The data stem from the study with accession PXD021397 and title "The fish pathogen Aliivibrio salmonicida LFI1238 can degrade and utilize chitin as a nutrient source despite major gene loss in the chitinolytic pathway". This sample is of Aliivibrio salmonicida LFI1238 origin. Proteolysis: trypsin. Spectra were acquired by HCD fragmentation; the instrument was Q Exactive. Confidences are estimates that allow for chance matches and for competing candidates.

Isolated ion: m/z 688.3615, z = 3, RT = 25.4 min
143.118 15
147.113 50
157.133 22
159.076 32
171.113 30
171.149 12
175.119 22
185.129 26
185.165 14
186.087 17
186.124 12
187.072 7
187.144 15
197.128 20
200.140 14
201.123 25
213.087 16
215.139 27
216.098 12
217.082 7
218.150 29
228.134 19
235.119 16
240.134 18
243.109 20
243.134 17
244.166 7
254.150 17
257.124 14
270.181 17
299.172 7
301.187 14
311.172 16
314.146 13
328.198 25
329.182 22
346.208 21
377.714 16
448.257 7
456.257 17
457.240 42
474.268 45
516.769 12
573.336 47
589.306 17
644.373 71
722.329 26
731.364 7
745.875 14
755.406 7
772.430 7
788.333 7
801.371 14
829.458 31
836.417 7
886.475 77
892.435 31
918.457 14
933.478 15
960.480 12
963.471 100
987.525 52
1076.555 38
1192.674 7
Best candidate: KGYVNC[+57.0215]LGALTGGQAVQQAK (0.99)
Molecular formula: C88H147N27O28S
Monoisotopic mass: 2062.0630 Da
Share of listed intensity explained: 78%
Backbone bonds with an ion: 15 of 19
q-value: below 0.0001
From protein: Isocitrate lyase (aceA, B6EK68)
Taxon: Aliivibrio salmonicida
Order not shown by the fragments: K1-G2, Y3-V4, N5-C6, L7-G8
Fragment annotation: 143.118 is internal LG-CO, 147.113 is y1, 157.133 is internal AL-CO, 159.076 is internal TG, 171.113 is internal LG, 185.129 is internal AL, 186.087 is internal GQ, 186.124 is b2, 187.144 is internal LT-CO, 197.128 is internal LT-H2O, 200.140 is y2-H2O, 201.123 is y2-NH3, 215.139 is internal LT, 216.098 is internal TGG, 218.150 is y2, 228.134 is internal VQ, 243.109 is internal GGQ, 257.124 is internal QQ, 299.172 is internal QAV, 314.146 is internal GGQA, 328.198 is y3-H2O, 329.182 is y3-NH3, 346.208 is y3, 448.257 is b4, 456.257 is y4-H2O, 457.240 is y4-NH3, 474.268 is y4, 573.336 is y5, 589.306 is b11^2, 644.373 is y6, 722.329 is b6, 745.875 is b15^2, 755.406 is y7-NH3, 772.430 is y7, 829.458 is y8, 886.475 is y9, 892.435 is b8, 963.471 is b9, 987.525 is y10, 1076.555 is b10